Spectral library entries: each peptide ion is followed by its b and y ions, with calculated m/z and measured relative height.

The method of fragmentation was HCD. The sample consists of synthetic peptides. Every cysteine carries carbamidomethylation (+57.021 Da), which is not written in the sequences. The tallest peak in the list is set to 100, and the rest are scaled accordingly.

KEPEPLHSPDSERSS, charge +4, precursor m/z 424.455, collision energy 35
106.050, 55 y1+
193.082, 10 y2+
242.624, 10 b4++
258.145, 32 b2+
283.132, 12 y5++
339.178, 5 b9+++
349.183, 94 y3+
355.198, 75 b3+
389.172, 5 y7++
404.527, 10 y11+++
416.222, 13 b7++
459.738, 19 b8++
478.226, 66 y4+
484.240, 37 b4+
501.218, 30 y9++
557.760, 7 y10++
565.258, 100 y5+
565.777, 15 b10++
606.286, 28 y11++
609.293, 7 b11++
680.285, 11 y6+
694.377, 7 b6+
777.337, 35 y7+
864.369, 26 y8+
1001.428, 6 y9+

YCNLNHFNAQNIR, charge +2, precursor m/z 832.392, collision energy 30
175.119, 25 y1+
288.203, 6 y2+
324.101, 58 b2+
402.246, 12 y3+
438.144, 41 b3+
500.260, 6 y8++
530.305, 13 y4+
551.228, 18 b4+
557.281, 11 y9++
601.342, 24 y5+
613.823, 4 y10++
665.271, 4 b5+
670.845, 31 y11++
715.385, 53 y6+
750.860, 31 y12++
802.330, 21 b6+
862.453, 100 y7+
949.398, 11 b7+
999.512, 96 y8+
1063.441, 7 b8+
1113.555, 74 y9+
1134.479, 5 b9+
1226.639, 15 y10+
1340.682, 25 y11+

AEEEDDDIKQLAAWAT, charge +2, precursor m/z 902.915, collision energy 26
120.066, 6 y1+
191.103, 20 y2+
201.087, 37 b2+
330.130, 19 b3+
377.182, 32 y3+
448.219, 8 y4+
459.172, 14 b4+
519.256, 4 y5+
574.199, 11 b5+
587.249, 8 b10++
632.340, 2 y6+
643.791, 15 b11++
679.310, 34 b12++
689.226, 11 b6+
714.828, 37 b13++
760.399, 2 y7+
804.253, 27 b7+
807.868, 37 b14++
843.386, 44 b15++
888.494, 21 y8+
917.337, 37 b8+
1001.578, 4 y9+
1045.432, 5 b9+
1173.491, 14 b10+
1231.632, 3 y11+
1286.575, 24 b11+
1346.659, 4 y12+
1357.612, 33 b12+
1428.649, 100 b13+
1475.701, 3 y13+
1604.744, 2 y14+
1614.728, 8 b14+

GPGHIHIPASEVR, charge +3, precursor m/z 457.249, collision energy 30
155.081, 2 b2+
175.119, 4 y1+
212.103, 1 b3+
274.187, 12 y2+
300.156, 25 b6++
329.680, 100 y6++
349.162, 2 b4+
356.698, 27 b7++
386.222, 2 y7++
403.230, 1 y3+
405.224, 4 b8++
440.743, 2 b9++
454.751, 1 y8++
462.246, 5 b5+
490.262, 20 y4+
511.293, 1 y9++
548.780, 1 b11++
561.299, 22 y5+
579.823, 2 y10++
598.315, 1 b12++
599.305, 47 b6+
608.333, 6 y11++
656.860, 1 y12++
658.352, 90 y6+
712.389, 25 b7+
771.436, 2 y7+
908.495, 2 y8+

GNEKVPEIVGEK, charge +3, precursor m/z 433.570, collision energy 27
147.113, 16 y1+
172.072, 14 b2+
216.626, 11 y4++
273.168, 6 y5++
276.155, 6 y2+
301.114, 5 b3+
313.169, 5 b6++
333.177, 65 y3+
386.216, 38 y7++
429.209, 9 b4+
432.245, 100 y4+
434.232, 4 b8++
435.750, 1 y8++
499.798, 4 y9++
528.278, 47 b5+
545.329, 51 y5+
564.319, 5 y10++
621.340, 1 y11++
625.330, 3 b6+
674.372, 15 y6+
754.373, 38 b7+
771.425, 40 y7+
867.457, 12 b8+
870.493, 7 y8+

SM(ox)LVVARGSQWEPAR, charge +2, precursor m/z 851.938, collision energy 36
175.119, 55 y1+
235.075, 18 b2+
343.209, 100 y3+
348.159, 18 b3+
447.227, 5 b4+
472.251, 6 y4+
658.331, 5 y5+
734.905, 11 y13++
873.421, 6 y7+
930.443, 45 y8+
1360.668, 10 b12+

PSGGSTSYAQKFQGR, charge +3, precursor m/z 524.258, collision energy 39
175.119, 33 y1+
185.092, 27 b2+
232.140, 27 y2+
242.114, 6 b3+
299.135, 12 b4+
318.185, 7 y5++
360.199, 31 y3+
386.167, 7 b5+
417.733, 10 y7++
499.264, 18 y8++
507.267, 100 y4+
542.780, 12 y9++
574.247, 11 b7+
593.304, 12 y10++
635.362, 72 y5+
636.820, 7 y11++
665.331, 5 y12++
693.842, 19 y13++
737.358, 26 y14++
763.421, 58 y6+
834.458, 83 y7+
997.521, 35 y8+
1084.553, 39 y9+
1185.601, 11 y10+

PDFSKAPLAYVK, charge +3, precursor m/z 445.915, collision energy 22
147.113, 9 y1+
213.087, 17 b2+
240.644, 1 y4++
246.181, 3 y2+
288.145, 5 b5++
297.186, 1 y5++
323.663, 27 b6++
345.713, 100 y6++
360.155, 6 b3+
372.190, 7 b7++
381.231, 21 y7++
409.245, 4 y3+
428.732, 8 b8++
445.279, 3 y8++
447.187, 7 b4+
464.250, 3 b9++
480.282, 16 y4+
488.795, 7 y9++
545.782, 8 b10++
562.329, 36 y10++
575.282, 14 b5+
593.366, 11 y5+
595.316, 2 b11++
619.843, 46 y11++
646.320, 14 b6+
690.419, 36 y6+
761.456, 7 y7+
889.551, 1 y8+
927.493, 1 b9+
976.583, 1 y9+
1090.557, 2 b10+

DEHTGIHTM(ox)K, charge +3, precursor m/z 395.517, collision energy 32
147.113, 89 y1+
245.077, 32 b2+
266.631, 47 y4++
294.148, 38 y2+
351.684, 16 y6++
382.136, 51 b3+
395.196, 100 y3+
395.678, 19 b7++
402.208, 27 y7++
470.737, 34 y8++
532.255, 47 y4+
540.205, 81 b5+
653.289, 48 b6+
702.360, 15 y6+
803.408, 23 y7+

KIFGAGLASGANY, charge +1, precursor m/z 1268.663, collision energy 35
242.186, 8 b2+
296.124, 28 y2+
389.255, 12 b3+
424.183, 5 y4+
511.215, 19 y5+
574.335, 41 b6+
582.252, 21 y6+
687.419, 100 b7+
695.336, 4 y7+
752.357, 8 y8+
758.456, 77 b8+
823.394, 6 y9+
845.488, 40 b9+
880.416, 11 y10+
902.509, 20 b10+
973.547, 36 b11+
1027.484, 14 y11+
1087.589, 26 b12+

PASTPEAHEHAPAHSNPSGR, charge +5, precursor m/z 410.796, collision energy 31
169.097, 25 b2+
175.119, 11 y1+
208.616, 43 y4++
232.140, 16 y2+
256.129, 20 b3+
319.172, 33 y3+
357.177, 35 b4+
377.683, 35 y7++
413.202, 11 y8++
416.225, 100 y4+
460.709, 8 b9++
461.728, 39 y9++
466.220, 17 y13+++
497.247, 12 y10++
529.239, 9 b10++
530.268, 21 y5+
565.265, 34 y16+++
565.776, 12 y11++
617.300, 41 y6+
648.802, 9 b13++
920.411, 9 b9+
922.449, 11 y9+

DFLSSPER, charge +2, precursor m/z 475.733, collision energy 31
175.119, 10 y1+
244.627, 1 y4++
263.103, 41 b2+
304.162, 1 y2+
344.685, 1 y6++
376.187, 3 b3+
401.214, 12 y3+
463.219, 1 b4+
488.246, 24 y4+
575.278, 100 y5+
688.362, 70 y6+

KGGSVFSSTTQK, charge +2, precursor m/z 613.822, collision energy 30
147.113, 35 y1+
186.124, 18 b2+
540.770, 20 b11++
564.299, 21 y5+
651.331, 23 y6+
798.399, 57 y7+
952.473, 45 b10+
1041.521, 21 y10+
1080.532, 40 b11+
1098.543, 100 y11+

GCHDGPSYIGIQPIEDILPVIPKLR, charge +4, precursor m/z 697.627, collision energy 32
175.119, 12 y1+
257.179, 4 y4++
288.203, 2 y2+
355.118, 3 b3+
411.782, 20 y7++
437.661, 4 b8++
468.324, 6 y8++
470.145, 5 b4+
494.203, 2 b9++
501.648, 9 y13+++
513.351, 47 y4+
522.714, 8 b10++
527.167, 5 b5+
579.256, 5 b11++
582.379, 3 y10++
626.435, 11 y5+
646.900, 7 y11++
703.443, 3 y12++
711.252, 5 b7+
725.503, 5 y6+
751.969, 44 y13++
822.556, 100 y7+
857.483, 3 y23+++
874.315, 12 b8+
901.051, 5 y16++
935.640, 21 y8+
987.399, 8 b9+
1044.420, 26 b10+
1048.724, 5 y9+
1157.504, 8 b11+
1163.751, 5 y10+
1285.563, 5 b12+
1292.794, 7 y11+
1502.930, 2 y13+